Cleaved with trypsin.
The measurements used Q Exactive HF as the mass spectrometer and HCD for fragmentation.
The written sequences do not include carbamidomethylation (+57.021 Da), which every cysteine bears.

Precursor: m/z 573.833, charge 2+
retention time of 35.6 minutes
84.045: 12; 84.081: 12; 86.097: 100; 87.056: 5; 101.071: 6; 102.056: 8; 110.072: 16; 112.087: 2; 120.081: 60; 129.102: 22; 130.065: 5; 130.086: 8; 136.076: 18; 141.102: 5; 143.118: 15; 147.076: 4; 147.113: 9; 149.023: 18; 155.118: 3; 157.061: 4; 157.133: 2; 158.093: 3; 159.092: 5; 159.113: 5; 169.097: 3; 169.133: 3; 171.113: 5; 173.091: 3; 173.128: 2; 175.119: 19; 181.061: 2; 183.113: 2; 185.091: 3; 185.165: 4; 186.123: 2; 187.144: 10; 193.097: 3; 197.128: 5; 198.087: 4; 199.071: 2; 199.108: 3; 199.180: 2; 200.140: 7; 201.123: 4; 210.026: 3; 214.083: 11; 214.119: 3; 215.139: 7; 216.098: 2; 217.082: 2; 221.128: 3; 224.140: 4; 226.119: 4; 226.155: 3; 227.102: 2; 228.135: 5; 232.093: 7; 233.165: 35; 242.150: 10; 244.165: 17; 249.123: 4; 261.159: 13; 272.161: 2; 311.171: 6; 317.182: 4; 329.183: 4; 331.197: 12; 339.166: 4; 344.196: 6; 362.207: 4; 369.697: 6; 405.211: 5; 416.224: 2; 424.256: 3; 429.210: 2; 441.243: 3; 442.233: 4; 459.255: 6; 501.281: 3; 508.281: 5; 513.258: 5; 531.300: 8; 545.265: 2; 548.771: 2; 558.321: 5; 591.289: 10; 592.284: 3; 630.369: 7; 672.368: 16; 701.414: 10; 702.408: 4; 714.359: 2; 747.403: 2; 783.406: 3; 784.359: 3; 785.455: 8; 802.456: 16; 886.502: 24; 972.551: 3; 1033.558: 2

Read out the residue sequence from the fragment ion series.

Neutral mass 1145.651 Da (precursor m/z 573.833, 2+).

From the C-terminus, the y series, with water plus one proton (19.018) as its origin:
y1 147.113: +128.095 = K
y2 244.165: +97.052 = P
y3 331.197: +87.032 = S
y4 459.255: +128.058 = Q
y5 558.321: +99.066 = V
y6 672.368: +114.047 = N
y7 785.455: +113.087 = L/I
y8 886.502: +101.047 = T
y9 1033.558: +147.056 = F
From the last y ion to the whole peptide (MH+): 113.10 = L/I

b series, N-terminal end first, starting from the mass of a proton (1.007):
b2 261.159: +260.152 = maybe F + L/I; order not shown
b3 362.207: +101.048 = T

The matched sequence, LFTLNVQSPK, has a theoretical mass of 1145.644 Da. Note that the steps do not separate L from I.

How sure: almost certain
Peak annotations: y1 (147.11), y2 (244.17), y3 (331.20), y4 (459.26), y5 (558.32), y6 (672.37), y7 (785.46), y8 (886.50), y9 (1033.56), b2 (261.16), b3 (362.21), y1-H2O (129.10), y1-NH3 (130.09), y2-H2O (226.16), y4-H2O (441.24), y4-NH3 (442.23), y9-H2O++ (508.28), b3-H2O (344.20), a2 (233.17), int SP (185.09), int NV-CO (186.12), int TL-CO (187.14), int TL-H2O (197.13), int QS-H2O (198.09), int LN-CO (200.14), int NV (214.12), int TL (215.14), int QS (216.10), int FT-CO (221.13), int LN (228.14), int FT (249.12), int TLN-H2O (311.17), int TLN (329.18), int NVQS (429.21), Q-NH3 immonium (84.05), K-NH3 immonium (84.08), L/I immonium (86.10), N immonium (87.06), Q immonium (101.07), F immonium (120.08)